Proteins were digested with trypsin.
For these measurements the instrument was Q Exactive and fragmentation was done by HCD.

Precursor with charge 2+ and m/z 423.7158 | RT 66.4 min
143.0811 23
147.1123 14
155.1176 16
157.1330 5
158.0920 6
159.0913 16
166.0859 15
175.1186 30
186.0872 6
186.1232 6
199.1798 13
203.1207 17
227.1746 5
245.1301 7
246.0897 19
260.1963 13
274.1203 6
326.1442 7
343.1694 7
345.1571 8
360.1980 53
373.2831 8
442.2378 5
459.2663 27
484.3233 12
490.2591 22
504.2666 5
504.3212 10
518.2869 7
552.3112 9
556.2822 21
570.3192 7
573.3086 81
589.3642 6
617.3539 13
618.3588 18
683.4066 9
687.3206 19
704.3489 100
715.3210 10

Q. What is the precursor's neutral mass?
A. The value is 845.417 Da, the product of (m/z − 1.00728) and 2.

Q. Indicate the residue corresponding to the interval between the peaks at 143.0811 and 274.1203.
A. Observed difference: 131.0392. Matching residue: methionine (M). Residue mass: 131.0405.

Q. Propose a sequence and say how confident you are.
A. [Carbamyl]-VMNVGQR
Certainty: 85%
Other contenders: none close

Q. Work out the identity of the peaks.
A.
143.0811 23 b1+
147.1123 14 none
155.1176 16 none
157.1330 5 none
158.0920 6 y1-NH3+
159.0913 16 none
166.0859 15 none
175.1186 30 y1+
186.0872 6 int GQ
186.1232 6 none
199.1798 13 none
203.1207 17 none
227.1746 5 none
245.1301 7 none
246.0897 19 int MN
260.1963 13 none
274.1203 6 b2+
326.1442 7 none
343.1694 7 y3-NH3+
345.1571 8 int MNV
360.1980 53 y3+
373.2831 8 none
442.2378 5 y4-NH3+
459.2663 27 y4+
484.3233 12 none
490.2591 22 none
504.2666 5 none
504.3212 10 none
518.2869 7 none
552.3112 9 none
556.2822 21 y5-NH3+
570.3192 7 none
573.3086 81 y5+
589.3642 6 none
617.3539 13 none
618.3588 18 none
683.4066 9 none
687.3206 19 y6-NH3+
704.3489 100 y6+
715.3210 10 none

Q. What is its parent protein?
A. 6-phosphofructo-2-kinase/fructose-2,6-bisphosphatase 2 (Pfkfb2, Q9JJH5), residues 221 to 227.

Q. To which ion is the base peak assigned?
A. For m/z 704.3489, the assignment is y6+: the last 6 residues (MNVGQR), charge 1+.